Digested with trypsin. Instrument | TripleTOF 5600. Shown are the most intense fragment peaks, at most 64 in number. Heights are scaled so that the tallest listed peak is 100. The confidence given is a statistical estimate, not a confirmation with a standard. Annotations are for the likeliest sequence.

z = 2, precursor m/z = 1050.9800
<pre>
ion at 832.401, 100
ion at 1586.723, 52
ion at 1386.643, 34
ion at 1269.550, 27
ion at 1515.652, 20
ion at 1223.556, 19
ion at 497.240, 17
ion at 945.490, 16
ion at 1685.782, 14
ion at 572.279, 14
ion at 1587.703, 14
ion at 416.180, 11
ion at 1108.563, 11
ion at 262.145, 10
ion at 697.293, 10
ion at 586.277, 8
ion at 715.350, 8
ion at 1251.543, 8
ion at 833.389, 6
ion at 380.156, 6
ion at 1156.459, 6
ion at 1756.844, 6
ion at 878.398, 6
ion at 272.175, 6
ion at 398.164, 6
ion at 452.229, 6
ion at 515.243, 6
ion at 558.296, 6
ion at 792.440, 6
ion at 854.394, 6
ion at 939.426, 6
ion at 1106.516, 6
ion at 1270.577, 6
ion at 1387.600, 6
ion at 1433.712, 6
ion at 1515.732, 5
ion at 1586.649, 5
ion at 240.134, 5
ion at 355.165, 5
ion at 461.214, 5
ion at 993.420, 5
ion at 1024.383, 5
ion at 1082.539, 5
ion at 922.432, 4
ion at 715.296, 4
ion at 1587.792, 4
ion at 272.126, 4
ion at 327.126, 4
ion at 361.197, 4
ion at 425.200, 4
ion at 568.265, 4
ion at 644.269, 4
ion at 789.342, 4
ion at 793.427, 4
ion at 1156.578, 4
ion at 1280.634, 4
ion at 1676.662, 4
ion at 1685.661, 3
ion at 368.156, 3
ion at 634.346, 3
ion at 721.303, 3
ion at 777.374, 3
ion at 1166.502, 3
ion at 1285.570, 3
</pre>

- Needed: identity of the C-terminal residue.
  R = arginine.

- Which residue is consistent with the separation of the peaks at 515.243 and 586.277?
  The observed gap, 71.034, agrees with the residue mass of alanine (A), 71.037.

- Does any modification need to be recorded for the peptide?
  Negative.

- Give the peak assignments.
  327.126  b(4)-H2O+
398.164  b(5)-H2O+
416.180  b(5)+
497.240  b(6)-H2O+
515.243  b(6)+
568.265  b(7)-H2O+
572.279  y(4)+
586.277  b(7)+
832.401  y(6)+
878.398  b(9)+
922.432  y(15)++
945.490  y(7)+
993.420  b(10)+
1108.563  y(8)+
1156.459  b(11)+
1223.556  y(9)+
1251.543  b(12)-H2O+
1269.550  b(12)+
1386.643  y(10)+
1515.652  y(11)+
1586.723  y(12)+
1685.782  y(13)+
1756.844  y(14)+

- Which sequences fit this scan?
  1. EAGSAVAEYDYLPYFYSR (prob. 99%)

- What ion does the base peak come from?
  m/z 832.401 is assigned as y(6)+, that is, the last 6 residues (PYFYSR), charge 1+.

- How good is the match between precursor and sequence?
  The m/z calculates to 1050.9811, so the error is -1.0 ppm.

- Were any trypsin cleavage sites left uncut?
  Missed sites: 0.

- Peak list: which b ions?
  b5, b6, b7, b9, b10, b11 and b12.